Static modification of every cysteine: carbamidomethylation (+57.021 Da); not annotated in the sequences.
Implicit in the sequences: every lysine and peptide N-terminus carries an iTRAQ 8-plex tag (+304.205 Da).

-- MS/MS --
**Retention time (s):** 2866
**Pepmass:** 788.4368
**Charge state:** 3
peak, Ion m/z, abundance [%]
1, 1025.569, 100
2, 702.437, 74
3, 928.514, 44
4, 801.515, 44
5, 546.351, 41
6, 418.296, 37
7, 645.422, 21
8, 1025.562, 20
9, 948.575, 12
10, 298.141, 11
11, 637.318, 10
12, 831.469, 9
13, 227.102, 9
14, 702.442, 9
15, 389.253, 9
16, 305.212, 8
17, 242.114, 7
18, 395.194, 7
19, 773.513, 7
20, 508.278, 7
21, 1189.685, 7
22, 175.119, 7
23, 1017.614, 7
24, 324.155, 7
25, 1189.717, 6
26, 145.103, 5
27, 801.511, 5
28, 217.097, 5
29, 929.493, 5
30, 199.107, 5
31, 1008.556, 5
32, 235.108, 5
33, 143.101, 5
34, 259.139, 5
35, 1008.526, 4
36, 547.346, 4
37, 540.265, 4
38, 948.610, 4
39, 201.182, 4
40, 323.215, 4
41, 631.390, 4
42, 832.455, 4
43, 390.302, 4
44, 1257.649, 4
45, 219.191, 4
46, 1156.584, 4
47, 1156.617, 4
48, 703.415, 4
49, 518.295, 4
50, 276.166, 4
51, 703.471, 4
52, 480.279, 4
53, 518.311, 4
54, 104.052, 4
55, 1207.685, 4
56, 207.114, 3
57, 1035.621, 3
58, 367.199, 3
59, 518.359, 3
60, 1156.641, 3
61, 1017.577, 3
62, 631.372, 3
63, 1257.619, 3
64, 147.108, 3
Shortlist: {"IQVGVFSATMPPEALEITR": 0.99}
PTMs: only the fixed ones
Formula: C99[13C]7H175N26[15N]O31S
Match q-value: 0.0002
Precursor neutral mass: 2362.289 Da
Peak annotations:
ion	m/z
y1+ +R	175.119
y2+ +T	276.166
y3+ +I	389.253
y4+ +E	518.295
y5+ +L	631.372
y7+ +EA	831.469
y8+ +P	928.514
y9+ +P	1025.562
y10+ +M	1156.617
y11+ +T	1257.649
b1+ +I	418.296
b2+ +Q	546.351
b3+ +V	645.422
b4+ +G	702.442
b5+ +V	801.515
b6+ +F	948.575
b7+ +S	1035.621
b9+ +AT	1207.685
y2-NH3+	259.139
y9-NH3+	1008.526
b7-H2O+	1017.614
b9-H2O+	1189.685
a1+	390.302
a2+	518.359
a5+	773.513
PE-CO internal	199.107
FS-CO internal	207.114
FS-H2O internal	217.097
PE internal	227.102
FS internal	235.108
PEA internal	298.141
PPE internal	324.155
PPEA internal	395.194
PPEAL internal	508.278
PEALE internal	540.265
PPEALE internal	637.318
imm M	104.052
whole tag	305.212

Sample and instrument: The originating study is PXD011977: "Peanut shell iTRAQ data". Source species: Arachis hypogaea. Recorded for this sample: run type: fraction series; material: shell; extract: high-pH reversed-phase peptide fraction; itraq channels: mixed treatment conditions. Digestion of the proteins employed trypsin. Acquisition instrument: TripleTOF 5600.